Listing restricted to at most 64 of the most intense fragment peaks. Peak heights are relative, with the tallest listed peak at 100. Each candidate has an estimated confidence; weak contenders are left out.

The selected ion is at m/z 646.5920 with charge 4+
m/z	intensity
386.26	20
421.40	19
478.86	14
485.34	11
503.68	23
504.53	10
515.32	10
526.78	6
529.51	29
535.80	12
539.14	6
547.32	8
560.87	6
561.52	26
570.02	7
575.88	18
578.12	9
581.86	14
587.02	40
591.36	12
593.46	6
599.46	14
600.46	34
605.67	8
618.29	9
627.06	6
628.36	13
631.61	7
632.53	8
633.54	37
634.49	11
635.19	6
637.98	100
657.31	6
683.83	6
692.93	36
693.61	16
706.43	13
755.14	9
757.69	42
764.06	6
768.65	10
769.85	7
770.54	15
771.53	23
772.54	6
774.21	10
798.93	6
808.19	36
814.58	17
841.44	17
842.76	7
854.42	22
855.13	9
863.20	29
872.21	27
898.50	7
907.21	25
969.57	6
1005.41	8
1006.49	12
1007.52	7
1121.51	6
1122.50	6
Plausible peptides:
1. ERLEELAQTEVLDTGKPIWEAR | 99%
Modifications: none | Precursor error: +1.9 ppm | Precursor neutral mass: 2582.339 Da | Residues whose order the peaks leave open: E1-L6, V11-L12, G15-K16, P17-I18, W19-R22
Ions assigned:
561.52	y4
771.53	y6
478.86	y8++
529.51	y9++
587.02	y10++
692.93	y12++
757.69	y13++
808.19	y14++
872.21	y15++
581.86	y15+++
770.54	b6
841.44	b7
421.40	b7++
969.57	b8
485.34	b8++
535.80	b9++
600.46	b10++
706.43	b12++
764.06	b13++
814.58	b14++
907.21	b16++
755.14	b13-H2O++
772.54	y6 13C

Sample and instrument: Sample: Magallana gigas. Sample details: material: gill mitochondria. Peptides were produced with trypsin as the protease. Note that fragmentation was by CID. The fragment scans are low resolution (about ±0.5 m/z).